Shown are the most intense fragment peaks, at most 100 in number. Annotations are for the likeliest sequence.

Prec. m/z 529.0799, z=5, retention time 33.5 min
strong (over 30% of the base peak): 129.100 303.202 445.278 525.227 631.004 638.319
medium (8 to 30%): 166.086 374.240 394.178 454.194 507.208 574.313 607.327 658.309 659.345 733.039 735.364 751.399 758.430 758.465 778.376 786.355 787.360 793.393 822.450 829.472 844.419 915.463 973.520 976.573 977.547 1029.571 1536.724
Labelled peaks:
y3: 303.202
y4: 374.240
y5: 445.278
y6: 574.313
y8: 758.430
y9: 829.472
y19^3: 607.327
y20^3: 631.004
b5: 454.194
b6: 525.227
b7: 638.319
b8: 751.399
b23^3: 733.039
b6-H2O: 507.208
Ranking:
- MGHAGAIIAGGKGTADEKFAALEAAGVK (0.90)
PTMs: none
Precursor mass error: -2.4 ppm
Cleavages seen: 11 of 27
Taxon: Escherichia coli
Stretches of unproven order: M1-G5, G10-F19, A21-L22, G26-K28

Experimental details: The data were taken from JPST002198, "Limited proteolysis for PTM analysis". Proteins were subjected to digestion with trypsin. The peptides were measured on TripleTOF 5600.